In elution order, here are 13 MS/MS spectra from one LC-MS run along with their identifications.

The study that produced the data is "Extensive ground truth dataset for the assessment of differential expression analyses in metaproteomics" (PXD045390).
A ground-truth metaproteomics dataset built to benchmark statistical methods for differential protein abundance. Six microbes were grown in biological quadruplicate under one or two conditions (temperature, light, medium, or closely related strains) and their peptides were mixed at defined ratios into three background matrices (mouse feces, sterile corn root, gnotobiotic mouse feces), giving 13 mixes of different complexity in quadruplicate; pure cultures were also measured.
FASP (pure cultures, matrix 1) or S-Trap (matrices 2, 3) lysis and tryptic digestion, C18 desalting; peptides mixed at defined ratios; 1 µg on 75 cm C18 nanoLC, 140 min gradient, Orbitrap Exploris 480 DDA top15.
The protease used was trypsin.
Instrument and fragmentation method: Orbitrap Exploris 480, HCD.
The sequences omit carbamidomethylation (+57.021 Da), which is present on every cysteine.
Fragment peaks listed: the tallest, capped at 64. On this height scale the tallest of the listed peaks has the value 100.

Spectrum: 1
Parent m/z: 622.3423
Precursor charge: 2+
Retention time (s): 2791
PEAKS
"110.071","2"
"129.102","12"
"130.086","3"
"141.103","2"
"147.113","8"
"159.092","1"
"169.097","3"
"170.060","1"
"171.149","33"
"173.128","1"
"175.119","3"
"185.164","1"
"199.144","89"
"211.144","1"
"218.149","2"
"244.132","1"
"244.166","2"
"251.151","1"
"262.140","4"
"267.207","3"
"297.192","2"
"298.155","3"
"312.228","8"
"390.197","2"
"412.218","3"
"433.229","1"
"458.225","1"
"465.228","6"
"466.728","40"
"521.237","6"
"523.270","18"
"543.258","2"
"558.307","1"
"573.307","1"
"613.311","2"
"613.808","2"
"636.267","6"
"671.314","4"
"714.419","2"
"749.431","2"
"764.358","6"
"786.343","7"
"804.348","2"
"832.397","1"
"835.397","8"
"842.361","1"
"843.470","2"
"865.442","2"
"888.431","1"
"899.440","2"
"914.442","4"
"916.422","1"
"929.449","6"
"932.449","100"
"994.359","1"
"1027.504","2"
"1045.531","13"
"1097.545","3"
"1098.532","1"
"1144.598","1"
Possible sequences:
1) VVIPAKDMQDK (0.99)
Elemental formula: C54H94N14O17S
Precursor mass error: +4.7 ppm
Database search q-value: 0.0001
Interpreted peaks:
- y1, 147.113
- y2, 262.140
- y3, 390.197
- y4, 521.237
- y5, 636.267
- y6, 764.358
- y7, 835.397
- y8, 932.449
- y8^2, 466.728
- y9, 1045.531
- y9^2, 523.270
- y10, 1144.598
- b2, 199.144
- b3, 312.228
- y1-H2O, 129.102
- y1-NH3, 130.086
- y2-H2O, 244.132
- y8-H2O, 914.442
- a2, 171.149
- internal PA-CO, 141.103
- internal PA, 169.097
- internal IP, 211.144
- internal PAK, 297.192
- internal PAKD, 412.218
- internal PAKDM, 543.258
- internal PAKDMQ, 671.314

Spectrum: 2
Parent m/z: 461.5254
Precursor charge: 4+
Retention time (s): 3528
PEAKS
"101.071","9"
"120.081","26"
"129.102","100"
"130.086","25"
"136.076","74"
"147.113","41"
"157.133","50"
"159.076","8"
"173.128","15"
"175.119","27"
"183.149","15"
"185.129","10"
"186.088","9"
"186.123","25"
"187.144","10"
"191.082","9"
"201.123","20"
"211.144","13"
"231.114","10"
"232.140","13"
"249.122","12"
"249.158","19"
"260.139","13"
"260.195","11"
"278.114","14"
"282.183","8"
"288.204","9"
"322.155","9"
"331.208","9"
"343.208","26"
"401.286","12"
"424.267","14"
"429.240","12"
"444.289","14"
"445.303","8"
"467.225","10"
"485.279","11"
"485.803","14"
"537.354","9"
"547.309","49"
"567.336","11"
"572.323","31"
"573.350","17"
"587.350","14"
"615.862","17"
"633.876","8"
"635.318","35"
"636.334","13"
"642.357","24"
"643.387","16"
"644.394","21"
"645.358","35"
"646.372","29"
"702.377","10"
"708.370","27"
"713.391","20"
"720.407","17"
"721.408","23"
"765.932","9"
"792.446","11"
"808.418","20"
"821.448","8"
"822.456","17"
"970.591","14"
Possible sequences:
1) ALKGDKPYTVRPGSLLK (0.99)
Elemental formula: C84H143N23O23
Precursor mass error: -0.1 ppm
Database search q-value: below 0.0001
Interpreted peaks:
- y1, 147.113
- y2, 260.195
- y3^2, 187.144
- y9, 970.591
- y9^2, 485.803
- y10^2, 567.336
- y11^2, 615.862
- y14^2, 765.932
- b2, 185.129
- b5, 485.279
- b15^2, 792.446
- y1-H2O, 129.102
- y1-NH3, 130.086
- a2, 157.133
- imm. Y, 136.076

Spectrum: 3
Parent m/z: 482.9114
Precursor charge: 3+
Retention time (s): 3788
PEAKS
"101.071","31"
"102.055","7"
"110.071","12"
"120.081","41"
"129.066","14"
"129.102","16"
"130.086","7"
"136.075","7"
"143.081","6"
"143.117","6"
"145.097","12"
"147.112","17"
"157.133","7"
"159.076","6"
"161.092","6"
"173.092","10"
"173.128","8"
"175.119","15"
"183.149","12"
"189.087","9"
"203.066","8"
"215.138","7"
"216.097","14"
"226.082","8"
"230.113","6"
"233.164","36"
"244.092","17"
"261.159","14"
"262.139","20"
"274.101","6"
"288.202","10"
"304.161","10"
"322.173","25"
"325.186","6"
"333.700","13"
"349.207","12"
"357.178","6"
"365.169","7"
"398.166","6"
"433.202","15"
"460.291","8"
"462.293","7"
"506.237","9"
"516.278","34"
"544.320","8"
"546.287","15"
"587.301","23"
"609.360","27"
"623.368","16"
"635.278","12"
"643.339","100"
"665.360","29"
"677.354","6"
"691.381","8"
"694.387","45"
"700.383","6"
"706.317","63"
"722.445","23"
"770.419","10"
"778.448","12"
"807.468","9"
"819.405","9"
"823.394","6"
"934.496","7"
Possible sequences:
1) GATADPPHLPLDDK (0.99)
Elemental formula: C63H99N17O22
Precursor mass error: -1.9 ppm
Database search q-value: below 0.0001
Taxon: Rhizobium johnstonii
Interpreted peaks:
- y1, 147.112
- y2, 262.139
- y3^2, 189.087
- y5, 587.301
- y6, 700.383
- y8, 934.496
- y9^2, 516.278
- b2, 129.066
- b3, 230.113
- y1-H2O, 129.102
- y1-NH3, 130.086
- b5-H2O, 398.166
- b8-H2O^2, 365.169
- a2, 101.071
- imm. H, 110.071
Likely also present: FLAEAMER/2 at m/z 483.74, with y1 175.119, b2 261.159, y2 304.161, y4 506.237, y5 635.278, y6 706.317, y7 819.405

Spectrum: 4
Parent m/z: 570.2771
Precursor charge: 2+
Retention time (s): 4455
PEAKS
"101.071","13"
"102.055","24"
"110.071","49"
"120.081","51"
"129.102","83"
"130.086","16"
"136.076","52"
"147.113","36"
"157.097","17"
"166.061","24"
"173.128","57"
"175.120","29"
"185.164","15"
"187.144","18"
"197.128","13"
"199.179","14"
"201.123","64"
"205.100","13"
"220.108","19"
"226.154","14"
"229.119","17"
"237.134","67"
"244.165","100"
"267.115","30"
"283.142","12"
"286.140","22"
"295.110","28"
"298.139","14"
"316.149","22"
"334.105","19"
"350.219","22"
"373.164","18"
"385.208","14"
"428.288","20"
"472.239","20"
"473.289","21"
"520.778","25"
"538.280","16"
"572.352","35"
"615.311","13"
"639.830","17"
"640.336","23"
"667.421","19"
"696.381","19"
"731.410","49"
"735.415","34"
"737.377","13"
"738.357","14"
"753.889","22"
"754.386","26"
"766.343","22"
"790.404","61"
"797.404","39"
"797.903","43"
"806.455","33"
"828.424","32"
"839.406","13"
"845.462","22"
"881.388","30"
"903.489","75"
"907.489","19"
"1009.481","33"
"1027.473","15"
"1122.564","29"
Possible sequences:
1) DAM[Oxidation]AYVLAGGR (0.90)
Elemental formula: C48H78N14O16S
Precursor mass error: -3.9 ppm
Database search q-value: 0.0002
Interpreted peaks:
- y1, 175.120
- y5, 473.289
- y6, 572.352
- y7, 735.415
- y8, 806.455
- b3, 334.105
- prec-CH4SO^2, 538.280
- imm. Y, 136.076
Likely also present: LSDLGVIKDTYEEPK/3 at m/z 569.63, with y1 147.113, b2 201.123, y2 244.165, b3 316.149, y7 881.388, y8 1009.481, y9 1122.564

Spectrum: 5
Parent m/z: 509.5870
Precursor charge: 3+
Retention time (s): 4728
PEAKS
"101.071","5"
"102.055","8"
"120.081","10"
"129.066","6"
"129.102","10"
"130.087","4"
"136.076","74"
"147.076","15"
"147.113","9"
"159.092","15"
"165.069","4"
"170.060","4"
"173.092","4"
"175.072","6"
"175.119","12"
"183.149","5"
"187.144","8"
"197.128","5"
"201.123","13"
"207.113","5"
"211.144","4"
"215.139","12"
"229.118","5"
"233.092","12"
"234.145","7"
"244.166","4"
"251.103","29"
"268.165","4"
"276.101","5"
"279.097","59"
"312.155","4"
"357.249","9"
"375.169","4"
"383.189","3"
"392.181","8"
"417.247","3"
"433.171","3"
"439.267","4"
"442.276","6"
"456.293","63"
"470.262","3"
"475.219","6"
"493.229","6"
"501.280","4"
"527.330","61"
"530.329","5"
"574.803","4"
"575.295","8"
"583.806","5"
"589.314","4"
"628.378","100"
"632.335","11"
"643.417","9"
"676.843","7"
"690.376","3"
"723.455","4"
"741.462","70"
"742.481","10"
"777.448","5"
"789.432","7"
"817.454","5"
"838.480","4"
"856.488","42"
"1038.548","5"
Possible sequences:
1) SSWQDFDKSVLSK (0.90)
Elemental formula: C68H103N17O23
Precursor mass error: -1.4 ppm
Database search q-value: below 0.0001
Interpreted peaks:
- y1, 147.113
- y2, 234.145
- y9, 1038.548
- y10^2, 583.806
- y11^2, 676.843
- b2, 175.072
- y1-H2O, 129.102
- y1-NH3, 130.087
- y4-NH3^2, 215.139
- y6-H2O, 643.417
- y10-H2O^2, 574.803
- y10-NH3^2, 575.295
- a2, 147.076
- imm. Q, 101.071
- imm. F, 120.081
- imm. W, 159.092
Likely also present: YDLTAPLAR/2 at m/z 510.28, with y1 175.119, b2 279.097, b3 392.181, y4 456.293, b4 493.229, y5 527.330, y6 628.378, y7 741.462, y8 856.488

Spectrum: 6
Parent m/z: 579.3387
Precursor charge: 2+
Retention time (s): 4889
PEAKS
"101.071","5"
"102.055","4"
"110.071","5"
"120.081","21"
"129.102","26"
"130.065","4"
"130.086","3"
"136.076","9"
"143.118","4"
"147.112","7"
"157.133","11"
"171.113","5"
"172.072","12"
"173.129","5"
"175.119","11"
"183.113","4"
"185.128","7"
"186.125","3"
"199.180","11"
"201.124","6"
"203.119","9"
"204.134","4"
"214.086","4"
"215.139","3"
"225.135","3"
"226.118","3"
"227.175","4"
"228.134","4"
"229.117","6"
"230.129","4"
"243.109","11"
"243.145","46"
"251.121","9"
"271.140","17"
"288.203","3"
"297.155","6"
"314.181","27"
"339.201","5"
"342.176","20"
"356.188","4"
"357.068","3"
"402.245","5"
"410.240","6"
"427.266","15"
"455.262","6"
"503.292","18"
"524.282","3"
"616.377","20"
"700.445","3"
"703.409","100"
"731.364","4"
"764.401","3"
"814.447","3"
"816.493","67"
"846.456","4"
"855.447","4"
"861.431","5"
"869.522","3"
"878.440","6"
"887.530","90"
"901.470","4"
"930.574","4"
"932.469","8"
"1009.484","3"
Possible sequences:
1) GGGVALSLTNIR (0.99)
Elemental formula: C49H88N16O16
Precursor mass error: +5.5 ppm
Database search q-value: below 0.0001
Interpreted peaks:
- y1, 175.119
- y2, 288.203
- y3, 402.245
- y4, 503.292
- y5, 616.377
- y6, 703.409
- y7, 816.493
- y8, 887.530
- b3, 172.072
- b4, 271.140
- b5, 342.176
- b6, 455.262
- y8-H2O, 869.522
- b7-H2O, 524.282
- a4, 243.145
- a5, 314.181
- a6, 427.266
- internal VA-CO, 143.118
- internal AL-CO, 157.133
- internal VA, 171.113
- internal LS-CO, 173.129
- internal LS-H2O, 183.113
- internal AL, 185.128
- internal LS, 201.124
- internal LT, 215.139
- internal NI, 228.134

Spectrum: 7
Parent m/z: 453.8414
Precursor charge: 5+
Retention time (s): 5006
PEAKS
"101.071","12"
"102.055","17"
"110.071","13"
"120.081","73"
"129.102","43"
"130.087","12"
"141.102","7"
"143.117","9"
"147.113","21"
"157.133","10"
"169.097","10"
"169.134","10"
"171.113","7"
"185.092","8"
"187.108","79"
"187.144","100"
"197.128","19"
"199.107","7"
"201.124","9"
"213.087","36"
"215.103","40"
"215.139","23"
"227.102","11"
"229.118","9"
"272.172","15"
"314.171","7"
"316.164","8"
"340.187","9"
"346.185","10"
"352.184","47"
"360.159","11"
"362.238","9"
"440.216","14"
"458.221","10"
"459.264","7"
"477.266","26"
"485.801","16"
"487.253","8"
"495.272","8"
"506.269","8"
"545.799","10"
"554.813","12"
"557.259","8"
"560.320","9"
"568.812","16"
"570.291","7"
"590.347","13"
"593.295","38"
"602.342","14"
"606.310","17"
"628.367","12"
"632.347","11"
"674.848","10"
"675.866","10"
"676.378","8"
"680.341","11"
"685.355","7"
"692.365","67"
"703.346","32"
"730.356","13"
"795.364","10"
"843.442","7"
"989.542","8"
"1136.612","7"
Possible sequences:
1) TIGDVLKHPELFPDPEDSKK (0.90)
Elemental formula: C102H161N25O33
Precursor mass error: +0.8 ppm
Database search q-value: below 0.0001
Interpreted peaks:
- y1, 147.113
- y3, 362.238
- y4, 477.266
- y5, 606.310
- y6^2, 352.184
- y8^2, 458.221
- b2, 215.139
- b10^2, 545.799
- b11^2, 602.342
- b12^2, 675.866
- y1-H2O, 129.102
- y1-NH3, 130.087
- y6-H2O, 685.355
- b2-H2O, 197.128
- a2, 187.144
- internal PEL, 340.187
- internal PELF, 487.253
- internal PEDSK, 557.259
- imm. E, 102.055
- imm. H, 110.071
- imm. F, 120.081

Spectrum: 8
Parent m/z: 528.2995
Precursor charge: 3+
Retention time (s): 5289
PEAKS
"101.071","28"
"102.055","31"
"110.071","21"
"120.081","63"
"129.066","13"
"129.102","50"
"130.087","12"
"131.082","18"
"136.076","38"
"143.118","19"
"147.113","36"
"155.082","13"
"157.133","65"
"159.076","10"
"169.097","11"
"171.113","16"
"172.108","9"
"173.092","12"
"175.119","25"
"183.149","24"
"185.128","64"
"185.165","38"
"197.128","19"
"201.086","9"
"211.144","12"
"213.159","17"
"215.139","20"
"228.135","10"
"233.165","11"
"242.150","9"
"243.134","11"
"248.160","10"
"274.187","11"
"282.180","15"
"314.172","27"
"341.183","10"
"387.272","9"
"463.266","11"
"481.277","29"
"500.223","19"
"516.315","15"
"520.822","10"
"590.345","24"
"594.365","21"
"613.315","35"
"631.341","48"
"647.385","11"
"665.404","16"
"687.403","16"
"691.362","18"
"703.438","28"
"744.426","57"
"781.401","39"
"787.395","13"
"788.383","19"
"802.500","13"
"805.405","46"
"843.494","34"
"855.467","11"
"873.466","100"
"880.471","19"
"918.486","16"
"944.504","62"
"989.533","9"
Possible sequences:
1) QAPIAIALNTNEVTK (0.99)
Elemental formula: C69H119N19O23
Precursor mass error: +2.6 ppm
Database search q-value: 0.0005
Interpreted peaks:
- y1, 147.113
- y2, 248.160
- y6, 691.362
- y7, 805.405
- y8, 918.486
- y9, 989.533
- b5, 481.277
- b6, 594.365
- b7, 665.404
- y1-H2O, 129.102
- y1-NH3, 130.087
- y7-H2O, 787.395
- y7-NH3, 788.383
- b5-H2O, 463.266
- b7-H2O, 647.385
- a1, 101.071
- a2, 172.108
- imm. E, 102.055
Likely also present: LAELDELVR/2 at m/z 529.30, with y1 175.119, b2 185.128, y2 274.187, b3 314.172, y3 387.272, y4 516.315, y5 631.341, y6 744.426, y7 873.466, y8 944.504

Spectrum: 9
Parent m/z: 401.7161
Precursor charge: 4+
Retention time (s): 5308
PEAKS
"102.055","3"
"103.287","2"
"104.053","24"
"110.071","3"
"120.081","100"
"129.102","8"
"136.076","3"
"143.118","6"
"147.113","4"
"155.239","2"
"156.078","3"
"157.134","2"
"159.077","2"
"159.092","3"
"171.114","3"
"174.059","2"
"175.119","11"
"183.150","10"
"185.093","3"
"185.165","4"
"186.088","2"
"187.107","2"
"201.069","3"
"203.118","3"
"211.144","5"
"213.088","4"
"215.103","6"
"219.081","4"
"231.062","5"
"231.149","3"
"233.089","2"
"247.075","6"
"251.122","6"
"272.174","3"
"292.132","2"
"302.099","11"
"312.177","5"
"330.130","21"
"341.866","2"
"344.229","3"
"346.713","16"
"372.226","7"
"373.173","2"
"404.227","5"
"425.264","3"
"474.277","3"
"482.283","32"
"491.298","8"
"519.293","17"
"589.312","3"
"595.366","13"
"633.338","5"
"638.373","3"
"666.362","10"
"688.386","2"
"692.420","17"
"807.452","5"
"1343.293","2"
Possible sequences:
1) KVSGFFMDPLGIHR (0.99)
Elemental formula: C74H114N20O18S
Precursor mass error: +0.8 ppm
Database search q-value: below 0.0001
Interpreted peaks:
- y1, 175.119
- y2, 312.177
- y3, 425.264
- y4, 482.283
- y5, 595.366
- y6, 692.420
- y6^2, 346.713
- y7, 807.452
- y7^2, 404.227
- b4, 372.226
- b5, 519.293
- b6, 666.362
- b2-NH3, 211.144
- a4, 344.229
- a5, 491.298
- internal LG-CO, 143.118
- internal LG, 171.114
- internal DP-CO, 185.093
- internal VS, 187.107
- internal DP, 213.088
- internal MD-CO, 219.081
- internal MD, 247.075
- internal SGF, 292.132
- imm. M, 104.053
- imm. H, 110.071
- imm. F, 120.081

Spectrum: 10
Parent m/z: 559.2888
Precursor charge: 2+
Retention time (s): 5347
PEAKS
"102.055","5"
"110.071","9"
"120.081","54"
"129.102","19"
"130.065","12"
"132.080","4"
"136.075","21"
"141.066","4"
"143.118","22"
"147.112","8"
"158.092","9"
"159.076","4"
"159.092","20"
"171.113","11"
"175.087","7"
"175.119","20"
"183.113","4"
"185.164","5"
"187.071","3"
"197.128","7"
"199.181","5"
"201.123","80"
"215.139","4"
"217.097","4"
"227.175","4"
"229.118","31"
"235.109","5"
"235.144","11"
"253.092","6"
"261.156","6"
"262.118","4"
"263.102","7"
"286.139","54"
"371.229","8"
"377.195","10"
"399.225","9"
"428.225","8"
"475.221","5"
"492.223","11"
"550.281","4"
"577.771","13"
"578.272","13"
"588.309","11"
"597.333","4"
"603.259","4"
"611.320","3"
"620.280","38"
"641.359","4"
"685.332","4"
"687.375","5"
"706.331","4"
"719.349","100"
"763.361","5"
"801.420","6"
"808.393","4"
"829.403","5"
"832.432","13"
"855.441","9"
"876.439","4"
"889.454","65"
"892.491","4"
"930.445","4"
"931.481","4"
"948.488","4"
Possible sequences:
1) DLGIVQDMAR (0.99)
Elemental formula: C46H80N14O16S
Precursor mass error: +3.0 ppm
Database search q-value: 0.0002
Interpreted peaks:
- y1, 175.119
- y3, 377.195
- y4, 492.223
- y5, 620.280
- y6, 719.349
- y7, 832.432
- y8, 889.454
- b2, 229.118
- b3, 286.139
- b4, 399.225
- y1-NH3, 158.092
- y5-NH3, 603.259
- a2, 201.123
- a4, 371.229
- prec-H2O^2, 550.281
Likely also present: GLFNVIQGDR/2 at m/z 559.80, with b2 171.113, y5 588.309, y6 687.375, y7 801.420, y8 948.488

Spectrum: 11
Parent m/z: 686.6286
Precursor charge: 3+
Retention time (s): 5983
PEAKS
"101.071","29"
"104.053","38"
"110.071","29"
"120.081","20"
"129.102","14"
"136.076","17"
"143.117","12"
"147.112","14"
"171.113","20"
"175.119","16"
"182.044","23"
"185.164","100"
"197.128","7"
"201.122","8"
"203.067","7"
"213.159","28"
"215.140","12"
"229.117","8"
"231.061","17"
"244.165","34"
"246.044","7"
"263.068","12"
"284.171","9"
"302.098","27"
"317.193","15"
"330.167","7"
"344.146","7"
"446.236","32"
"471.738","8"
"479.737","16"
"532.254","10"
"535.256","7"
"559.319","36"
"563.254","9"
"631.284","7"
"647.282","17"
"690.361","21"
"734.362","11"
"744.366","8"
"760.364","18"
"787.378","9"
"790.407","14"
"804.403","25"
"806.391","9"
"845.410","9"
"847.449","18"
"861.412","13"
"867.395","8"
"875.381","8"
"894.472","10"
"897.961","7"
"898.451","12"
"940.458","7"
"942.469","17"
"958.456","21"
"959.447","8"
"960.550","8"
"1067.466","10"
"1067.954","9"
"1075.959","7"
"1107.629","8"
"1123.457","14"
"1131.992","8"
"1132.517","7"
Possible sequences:
1) YGADGVSGVDSDMNMLEAAR (0.85)
Elemental formula: C83H132N24O33S2
Precursor mass error: -9.2 ppm
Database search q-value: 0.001
Interpreted peaks:
- y1, 175.119
- y3, 317.193
- y4, 446.236
- y5, 559.319
- y6, 690.361
- y7, 804.403
- b12, 1123.457
- y7-NH3, 787.378
- y17-NH3^2, 875.381
- imm. M, 104.053
- imm. Y, 136.076
Likely also present: VLDDAVGIDHGFMTTIHSYTGDQPTLDTM[Oxidation]HK/5 at m/z 687.12, with y1 147.112, b2 213.159, y2 284.171, y4 532.254, y5 647.282, y6 760.364, y7 861.412, b9 898.451

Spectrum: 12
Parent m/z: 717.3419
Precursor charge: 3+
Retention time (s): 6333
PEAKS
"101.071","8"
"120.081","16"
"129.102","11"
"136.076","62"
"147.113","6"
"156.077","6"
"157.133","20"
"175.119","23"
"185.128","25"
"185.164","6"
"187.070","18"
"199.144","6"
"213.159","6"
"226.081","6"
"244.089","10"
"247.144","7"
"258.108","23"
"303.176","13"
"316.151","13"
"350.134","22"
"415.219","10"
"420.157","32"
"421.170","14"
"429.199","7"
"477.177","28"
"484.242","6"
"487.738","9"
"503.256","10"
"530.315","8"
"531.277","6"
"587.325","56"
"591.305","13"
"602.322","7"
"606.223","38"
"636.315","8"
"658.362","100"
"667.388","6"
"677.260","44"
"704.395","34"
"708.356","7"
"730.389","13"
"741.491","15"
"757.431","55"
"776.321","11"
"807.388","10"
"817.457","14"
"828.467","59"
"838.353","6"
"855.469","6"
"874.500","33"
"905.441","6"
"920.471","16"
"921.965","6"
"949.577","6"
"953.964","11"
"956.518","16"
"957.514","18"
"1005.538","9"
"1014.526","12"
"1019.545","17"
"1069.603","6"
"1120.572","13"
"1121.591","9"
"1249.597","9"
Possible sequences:
1) QDPPFDM[Oxidation]AYITSTHLLER (0.90)
Elemental formula: C95H144N24O31S
Precursor mass error: -5.2 ppm
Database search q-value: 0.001
Interpreted peaks:
- y1, 175.119
- y5, 667.388
- y7, 855.469
- y8, 956.518
- y9, 1069.603
- y15^2, 905.441
- y16^2, 953.964
- y16^3, 636.315
- b2, 244.089
- b2-H2O, 226.081
- b4-NH3, 421.170
- a1, 101.071
- imm. F, 120.081
- imm. Y, 136.076
- y8 isotope, 957.514
Likely also present: SDLVVIEFPSEAK/2 at m/z 717.38, with y1 147.113, b3 316.151, b4 415.219, y5 531.277, y7 807.388, y8 920.471, y9 1019.545

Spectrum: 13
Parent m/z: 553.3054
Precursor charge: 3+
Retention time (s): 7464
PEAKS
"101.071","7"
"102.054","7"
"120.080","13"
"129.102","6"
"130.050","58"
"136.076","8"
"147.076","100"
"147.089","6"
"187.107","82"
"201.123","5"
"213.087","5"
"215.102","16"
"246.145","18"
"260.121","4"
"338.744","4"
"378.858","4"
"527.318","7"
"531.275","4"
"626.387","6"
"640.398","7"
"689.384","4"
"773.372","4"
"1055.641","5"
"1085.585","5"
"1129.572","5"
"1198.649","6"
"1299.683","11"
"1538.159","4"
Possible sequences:
1) DVSATEGILKDIGLVQ (0.90)
Elemental formula: C72H124N18O26
Precursor mass error: +0.6 ppm
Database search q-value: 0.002
Interpreted peaks:
- y1, 147.076
- y2, 246.145
- y10, 1055.641
- b2, 215.102
- b8, 773.372
- b11, 1129.572
- b13, 1299.683
- y1-NH3, 130.050
- a2, 187.107
- internal SAT, 260.121
- imm. Q, 101.071
- imm. E, 102.054